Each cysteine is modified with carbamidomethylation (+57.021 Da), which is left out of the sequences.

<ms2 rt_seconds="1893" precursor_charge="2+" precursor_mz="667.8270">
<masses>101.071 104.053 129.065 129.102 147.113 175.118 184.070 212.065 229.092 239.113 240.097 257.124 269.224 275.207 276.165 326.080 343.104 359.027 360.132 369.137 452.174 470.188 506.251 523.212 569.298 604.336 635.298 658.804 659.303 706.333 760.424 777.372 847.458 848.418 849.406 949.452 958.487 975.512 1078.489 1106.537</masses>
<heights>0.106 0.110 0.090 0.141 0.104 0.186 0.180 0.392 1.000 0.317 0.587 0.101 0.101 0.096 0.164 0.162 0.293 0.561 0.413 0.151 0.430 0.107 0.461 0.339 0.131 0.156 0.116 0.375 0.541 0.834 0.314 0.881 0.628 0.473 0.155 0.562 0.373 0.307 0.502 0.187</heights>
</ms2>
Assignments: y1+ at 147.113, y2+ at 275.207, y5+ at 604.336, y7+ at 760.424, y8+ at 847.458, y9+ at 975.512, y10+ at 1106.537, b2+ at 229.092, b3+ at 360.132, y1-H2O+ at 129.102, y9-NH3+ at 958.487, b2-NH3+ at 212.065, b3-NH3+ at 343.104, b4-H2O+ at 470.188, p-NH3++ at 659.303, imm. Q at 101.071, imm. M at 104.053
Proposed sequence: NNMQSGVNNTKK
Match confidence: high
Modified residues: none | Backbone bonds with an ion: 7 of 11 | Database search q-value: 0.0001 | Measured neutral mass: 1333.639 Da | Residues whose order the peaks leave open: G6-V7, N8-T10
Looks chimeric with: QQETAAAETETR [z=2] - y1+ at 175.118, b2+ at 257.124, y2+ at 276.165, y4+ at 506.251, y5+ at 635.298, y6+ at 706.333, y7+ at 777.372, y9+ at 949.452, y10+ at 1078.489

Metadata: The study covers Macaca mulatta and Rattus norvegicus. Conditions of this sample: material: dorsolateral prefrontal cortex; time: 7 years of age; age group: young; extract: heat-stable fraction, total lysate (unenriched). Proteins were proteolysed with trypsin. The spectra were recorded on Q Exactive.